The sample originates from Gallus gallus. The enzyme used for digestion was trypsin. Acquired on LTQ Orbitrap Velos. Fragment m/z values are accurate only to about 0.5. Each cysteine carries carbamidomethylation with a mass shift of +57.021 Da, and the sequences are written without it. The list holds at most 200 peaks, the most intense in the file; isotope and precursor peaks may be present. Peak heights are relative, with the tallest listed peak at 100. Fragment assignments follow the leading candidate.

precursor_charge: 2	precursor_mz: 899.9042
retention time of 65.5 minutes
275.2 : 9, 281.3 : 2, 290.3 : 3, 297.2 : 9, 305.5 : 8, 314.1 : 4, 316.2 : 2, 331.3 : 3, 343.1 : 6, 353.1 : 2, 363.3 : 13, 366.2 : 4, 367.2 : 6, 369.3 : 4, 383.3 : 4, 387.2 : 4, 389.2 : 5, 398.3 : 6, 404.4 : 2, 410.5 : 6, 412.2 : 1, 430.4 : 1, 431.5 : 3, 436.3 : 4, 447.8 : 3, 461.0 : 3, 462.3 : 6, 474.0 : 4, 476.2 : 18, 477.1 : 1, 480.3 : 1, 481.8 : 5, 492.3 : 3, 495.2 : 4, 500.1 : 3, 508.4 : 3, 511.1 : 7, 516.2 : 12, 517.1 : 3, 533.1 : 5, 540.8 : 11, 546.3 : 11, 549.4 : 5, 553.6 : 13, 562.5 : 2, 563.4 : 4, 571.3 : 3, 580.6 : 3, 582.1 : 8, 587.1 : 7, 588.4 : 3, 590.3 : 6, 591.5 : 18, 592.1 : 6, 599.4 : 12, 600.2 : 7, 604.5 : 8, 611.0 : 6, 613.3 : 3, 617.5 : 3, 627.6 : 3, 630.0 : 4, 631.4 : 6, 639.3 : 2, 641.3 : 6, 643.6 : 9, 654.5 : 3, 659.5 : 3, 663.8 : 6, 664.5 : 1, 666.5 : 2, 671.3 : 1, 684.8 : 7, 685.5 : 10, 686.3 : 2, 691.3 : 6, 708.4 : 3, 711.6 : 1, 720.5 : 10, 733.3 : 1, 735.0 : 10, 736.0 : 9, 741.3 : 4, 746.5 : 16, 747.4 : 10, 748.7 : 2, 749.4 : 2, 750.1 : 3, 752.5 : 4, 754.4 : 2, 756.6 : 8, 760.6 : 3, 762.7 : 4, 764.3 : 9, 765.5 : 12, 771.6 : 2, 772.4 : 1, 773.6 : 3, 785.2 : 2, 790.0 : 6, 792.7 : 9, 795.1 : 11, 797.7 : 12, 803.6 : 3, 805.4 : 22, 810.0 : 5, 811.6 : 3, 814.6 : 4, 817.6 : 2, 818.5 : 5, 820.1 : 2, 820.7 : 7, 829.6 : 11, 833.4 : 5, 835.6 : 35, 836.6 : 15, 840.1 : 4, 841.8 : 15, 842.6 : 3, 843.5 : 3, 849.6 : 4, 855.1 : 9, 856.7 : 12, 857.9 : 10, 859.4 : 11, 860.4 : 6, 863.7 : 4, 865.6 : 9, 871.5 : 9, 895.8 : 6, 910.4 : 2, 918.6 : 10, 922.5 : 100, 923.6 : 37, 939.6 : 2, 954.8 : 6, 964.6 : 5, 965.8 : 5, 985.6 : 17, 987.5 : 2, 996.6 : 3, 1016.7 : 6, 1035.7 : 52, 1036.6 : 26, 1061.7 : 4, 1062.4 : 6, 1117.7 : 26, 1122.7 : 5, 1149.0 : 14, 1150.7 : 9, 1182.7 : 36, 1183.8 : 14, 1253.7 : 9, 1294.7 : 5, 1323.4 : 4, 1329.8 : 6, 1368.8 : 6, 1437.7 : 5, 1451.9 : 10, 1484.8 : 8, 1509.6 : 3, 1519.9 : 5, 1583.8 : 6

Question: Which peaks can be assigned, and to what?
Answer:
m/z 363.3: y3+
m/z 591.5: y5+
m/z 720.5: y6+
m/z 835.6: y7+
m/z 922.5: y8+
m/z 1035.7: y9+
m/z 1182.7: y10+
m/z 1253.7: y11+
m/z 1368.8: y12+
m/z 856.7: y15++
m/z 546.3: b5+
m/z 764.3: b7+
m/z 964.6: b9+
m/z 599.4: b6-H2O+
m/z 746.5: b7-H2O+
m/z 859.4: b8-H2O+
m/z 747.4: b7-H2O+ 13C
m/z 836.6: y7+ 13C
m/z 860.4: b8-H2O+ 13C
m/z 923.6: y8+ 13C
m/z 1036.6: y9+ 13C
m/z 1183.8: y10+ 13C

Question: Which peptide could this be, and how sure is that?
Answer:
1) SEVDDAFLSDEDITSR | 99%

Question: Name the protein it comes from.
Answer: Complement C3 (A0A8V0X8L8), residues 938 to 953 (other genes whose proteins hold it: 4).

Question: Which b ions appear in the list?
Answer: b5, b7 and b9.